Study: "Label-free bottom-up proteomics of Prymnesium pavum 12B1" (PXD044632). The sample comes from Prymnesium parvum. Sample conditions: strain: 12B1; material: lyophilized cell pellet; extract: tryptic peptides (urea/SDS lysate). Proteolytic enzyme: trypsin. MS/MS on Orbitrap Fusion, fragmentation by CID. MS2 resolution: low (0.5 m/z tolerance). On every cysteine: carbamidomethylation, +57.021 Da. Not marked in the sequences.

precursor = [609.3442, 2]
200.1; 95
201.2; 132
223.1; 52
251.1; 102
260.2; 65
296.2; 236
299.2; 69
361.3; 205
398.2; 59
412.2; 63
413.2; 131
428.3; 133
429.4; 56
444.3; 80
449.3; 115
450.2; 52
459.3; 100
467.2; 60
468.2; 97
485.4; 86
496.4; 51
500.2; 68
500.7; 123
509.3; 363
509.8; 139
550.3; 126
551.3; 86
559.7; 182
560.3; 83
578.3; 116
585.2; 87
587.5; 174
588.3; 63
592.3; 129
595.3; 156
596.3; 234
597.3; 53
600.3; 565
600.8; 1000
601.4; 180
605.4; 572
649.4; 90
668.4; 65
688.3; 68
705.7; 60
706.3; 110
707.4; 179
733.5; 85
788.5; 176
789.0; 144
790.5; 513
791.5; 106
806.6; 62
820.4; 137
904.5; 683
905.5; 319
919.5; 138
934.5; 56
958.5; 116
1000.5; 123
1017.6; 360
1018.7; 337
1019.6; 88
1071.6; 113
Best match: VTLNGQPFTLK
Probability: 99%
Alternative assignments: none close
Theoretical neutral mass: 1216.6816 Da | Mass error: -6.3 ppm | Share of listed intensity explained: 55% | Species: Prymnesium parvum | Order not shown by the fragments: P7-F8
Annotation: precursor-H2O 2+ at 600.8; y8 at 904.5; y5 at 605.4; y7 at 790.5; y9 2+ at 509.3; y9 at 1017.6; y8 isotope at 905.5; b3-H2O at 296.2; b6-NH3 at 596.3; y3 at 361.3; y10 2+ at 559.7; b6-H2O at 595.3; b4 at 428.3; b2 at 201.2; b9 at 958.5; b10 at 1071.6; y7 isotope at 791.5; b5-NH3 at 468.2; b5 at 485.4; y6 at 733.5; y2 at 260.2; b5-H2O at 467.2; b6-NH3 isotope at 597.3